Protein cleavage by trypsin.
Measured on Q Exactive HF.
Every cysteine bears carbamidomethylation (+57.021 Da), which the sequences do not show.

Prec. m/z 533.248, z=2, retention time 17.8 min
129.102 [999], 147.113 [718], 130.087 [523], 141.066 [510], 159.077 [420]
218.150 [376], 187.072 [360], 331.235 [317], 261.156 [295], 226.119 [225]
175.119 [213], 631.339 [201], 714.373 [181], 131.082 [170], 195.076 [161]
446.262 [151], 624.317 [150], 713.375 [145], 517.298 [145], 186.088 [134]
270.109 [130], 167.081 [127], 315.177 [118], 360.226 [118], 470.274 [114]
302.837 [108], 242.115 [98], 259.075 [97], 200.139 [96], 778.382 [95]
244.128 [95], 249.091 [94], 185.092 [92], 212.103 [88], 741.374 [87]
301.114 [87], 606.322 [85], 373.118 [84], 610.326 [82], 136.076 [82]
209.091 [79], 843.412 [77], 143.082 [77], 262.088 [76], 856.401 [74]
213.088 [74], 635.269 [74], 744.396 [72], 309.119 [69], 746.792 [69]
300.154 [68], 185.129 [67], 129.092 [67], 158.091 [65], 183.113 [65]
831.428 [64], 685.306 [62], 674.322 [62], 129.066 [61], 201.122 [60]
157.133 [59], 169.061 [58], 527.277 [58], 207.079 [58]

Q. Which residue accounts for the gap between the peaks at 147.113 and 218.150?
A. Delta = 71.037; match: alanine (A) (residue mass 71.037).

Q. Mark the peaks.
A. 147.113: y1 | 218.150: y2 | 331.235: y3 | 446.262: y4 | 517.298: y5 | 631.339: y6 | 778.382: y7 | 159.077: b2 | 129.102: y1-H2O | 130.087: y1-NH3 | 200.139: y2-H2O | 201.122: y2-NH3 | 141.066: b2-H2O | 270.109: b3-H2O | 131.082: a2 | 300.154: internal ADL | 301.114: internal NAD

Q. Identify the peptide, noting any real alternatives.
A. GTEM[Oxidation]NADLAK
Probability correct: 0.99

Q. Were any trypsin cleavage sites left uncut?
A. The peptide contains none.

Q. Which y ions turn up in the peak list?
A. y1, y2, y3, y4, y5, y6 and y7.

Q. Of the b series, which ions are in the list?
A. b2.

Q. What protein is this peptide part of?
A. Protease (degQ, B4EXL6, Proteus mirabilis), residues 278 to 287.